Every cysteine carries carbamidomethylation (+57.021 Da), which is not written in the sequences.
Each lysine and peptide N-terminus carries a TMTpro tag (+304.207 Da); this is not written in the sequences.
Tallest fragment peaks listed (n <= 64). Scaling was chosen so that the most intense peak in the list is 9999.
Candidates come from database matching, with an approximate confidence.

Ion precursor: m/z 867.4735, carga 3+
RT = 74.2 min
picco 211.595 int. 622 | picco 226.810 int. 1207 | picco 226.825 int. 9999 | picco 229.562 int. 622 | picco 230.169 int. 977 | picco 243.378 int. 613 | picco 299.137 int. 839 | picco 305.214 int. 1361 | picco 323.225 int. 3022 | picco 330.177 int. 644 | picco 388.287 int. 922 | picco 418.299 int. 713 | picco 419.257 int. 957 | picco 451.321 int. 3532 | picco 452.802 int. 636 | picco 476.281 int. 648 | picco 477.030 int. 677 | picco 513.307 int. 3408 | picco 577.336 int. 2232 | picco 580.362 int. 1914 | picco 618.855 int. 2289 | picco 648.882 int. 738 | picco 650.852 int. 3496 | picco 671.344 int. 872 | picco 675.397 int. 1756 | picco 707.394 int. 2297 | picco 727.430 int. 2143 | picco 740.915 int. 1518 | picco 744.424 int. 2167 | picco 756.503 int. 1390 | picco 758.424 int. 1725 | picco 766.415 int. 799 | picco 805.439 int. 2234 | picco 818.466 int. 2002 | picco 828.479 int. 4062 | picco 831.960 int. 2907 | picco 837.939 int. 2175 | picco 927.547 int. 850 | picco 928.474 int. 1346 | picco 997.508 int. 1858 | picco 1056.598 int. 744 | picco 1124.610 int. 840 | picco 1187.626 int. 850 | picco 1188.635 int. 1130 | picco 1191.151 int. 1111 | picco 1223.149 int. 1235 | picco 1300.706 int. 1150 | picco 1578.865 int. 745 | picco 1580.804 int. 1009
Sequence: RPVVPGDQM[Oxidation]IMEVTFEK - secure
Error: -0.5 ppm | Bond coverage: 11 of 16 | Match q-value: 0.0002 | Measured neutral mass: 2599.399 Da
Identified fragments:
whole tag 305.214
y1 451.321
b7^2 513.307
b8^2 577.336
y2 580.362
b9^2 650.852
b10^2 707.394
y3 727.430
b4 756.503
y4 828.479
y5 927.547
y6 1056.598
y7 1187.626
y7 iso1 1188.635
b9 1300.706

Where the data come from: Digestion was done with trypsin. MS/MS acquired on Orbitrap Fusion Lumos.